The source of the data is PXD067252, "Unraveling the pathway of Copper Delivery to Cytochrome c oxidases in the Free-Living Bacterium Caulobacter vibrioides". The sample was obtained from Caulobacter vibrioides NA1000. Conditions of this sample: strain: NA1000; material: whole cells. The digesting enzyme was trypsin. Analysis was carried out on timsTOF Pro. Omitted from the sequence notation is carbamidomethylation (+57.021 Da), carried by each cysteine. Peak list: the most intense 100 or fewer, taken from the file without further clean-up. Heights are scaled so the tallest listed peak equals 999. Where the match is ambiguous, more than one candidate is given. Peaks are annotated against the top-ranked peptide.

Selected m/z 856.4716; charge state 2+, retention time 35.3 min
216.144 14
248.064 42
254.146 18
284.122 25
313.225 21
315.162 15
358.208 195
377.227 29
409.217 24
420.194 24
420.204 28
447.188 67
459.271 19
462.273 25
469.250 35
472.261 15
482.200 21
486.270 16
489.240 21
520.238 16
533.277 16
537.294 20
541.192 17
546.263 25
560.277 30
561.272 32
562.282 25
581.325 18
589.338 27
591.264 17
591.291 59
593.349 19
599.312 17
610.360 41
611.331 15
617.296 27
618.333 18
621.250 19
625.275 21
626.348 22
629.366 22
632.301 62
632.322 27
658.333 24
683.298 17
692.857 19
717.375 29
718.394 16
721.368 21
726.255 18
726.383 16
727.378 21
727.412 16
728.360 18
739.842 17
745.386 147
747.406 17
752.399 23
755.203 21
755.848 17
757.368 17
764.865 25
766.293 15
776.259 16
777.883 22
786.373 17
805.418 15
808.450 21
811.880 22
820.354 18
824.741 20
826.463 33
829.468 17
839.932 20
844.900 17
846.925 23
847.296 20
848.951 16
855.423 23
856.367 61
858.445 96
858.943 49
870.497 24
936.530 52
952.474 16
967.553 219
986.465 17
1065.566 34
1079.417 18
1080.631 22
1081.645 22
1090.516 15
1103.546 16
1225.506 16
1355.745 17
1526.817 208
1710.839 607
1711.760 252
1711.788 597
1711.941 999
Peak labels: 358.21 is y4, 629.37 is y7 +ATV, 870.50 is y9 +QL, 967.55 is y10 +P, 1080.63 is y11 +I, 1526.82 is y15, 632.30 is b6, 745.39 is b7 +I, 727.38 is b7-H2O, 728.36 is b7-NH3, 1065.57 is b10-H2O, 1711.94 is precursor
Leading candidate: GKPADYIPQLATVPGGK - 90%
Modifications: none
Cleavages seen: 6 of 16
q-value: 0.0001
Source protein: Glutaminase (glsA, B8GYE8)
Protein positions: 24-40
Measured neutral mass: 1710.929 Da
Residues the ladder does not order: G1-K2, P3-Y6, Q9-L10, A11-V13, P14-K17